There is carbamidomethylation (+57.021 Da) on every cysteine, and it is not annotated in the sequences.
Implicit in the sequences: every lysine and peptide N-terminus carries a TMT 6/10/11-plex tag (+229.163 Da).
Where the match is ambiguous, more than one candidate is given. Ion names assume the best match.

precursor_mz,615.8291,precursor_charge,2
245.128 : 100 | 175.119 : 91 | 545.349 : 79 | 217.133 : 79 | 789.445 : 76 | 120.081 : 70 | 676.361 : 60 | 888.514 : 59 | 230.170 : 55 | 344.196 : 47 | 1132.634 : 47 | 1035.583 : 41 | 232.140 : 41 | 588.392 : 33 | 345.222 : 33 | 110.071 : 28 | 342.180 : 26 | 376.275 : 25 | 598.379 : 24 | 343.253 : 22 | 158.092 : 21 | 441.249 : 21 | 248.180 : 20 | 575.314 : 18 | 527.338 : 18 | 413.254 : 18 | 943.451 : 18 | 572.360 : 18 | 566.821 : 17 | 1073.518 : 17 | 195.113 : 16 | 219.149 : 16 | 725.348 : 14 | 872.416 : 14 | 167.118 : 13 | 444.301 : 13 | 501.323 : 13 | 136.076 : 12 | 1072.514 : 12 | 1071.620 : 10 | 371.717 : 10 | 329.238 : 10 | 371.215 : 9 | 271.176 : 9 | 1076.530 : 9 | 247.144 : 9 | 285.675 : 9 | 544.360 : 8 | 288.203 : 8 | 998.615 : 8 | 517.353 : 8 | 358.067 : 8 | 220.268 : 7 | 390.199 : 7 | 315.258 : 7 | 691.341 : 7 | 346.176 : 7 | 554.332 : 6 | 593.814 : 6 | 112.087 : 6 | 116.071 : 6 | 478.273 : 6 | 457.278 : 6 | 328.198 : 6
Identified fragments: y1 +R (175.12), y2 +I (288.20), b1 +C (390.20), b4 +TSF (725.35), b5 +F (872.42), b6 +A (943.45), y1-NH3 (158.09), y2-NH3 (271.18), immonium R-NH3 (112.09), immonium F (120.08), cleaved tag (230.17)
Top candidate: CTSFFAIR
Confidence: 0.99
Formula: C53[13C]4H88N13[15N]O14S
Calculated mass: 1229.6430 Da
Precursor error: +0.6 ppm
Share of listed intensity explained: 20%
Backbone bonds with an ion: 5 of 7
Source protein: Protease (DQK91_14170, A0A6P1ZHW7)
Measured neutral mass: 1229.644 Da
Order not shown by the fragments: T2-F4

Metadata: The sample is from Oceanidesulfovibrio marinus. Conditions of this sample: run type: fraction series; strain: CS1; material: cells. Digestion: trypsin. Tandem mass spectra were obtained on Q Exactive Plus by means of HCD fragmentation.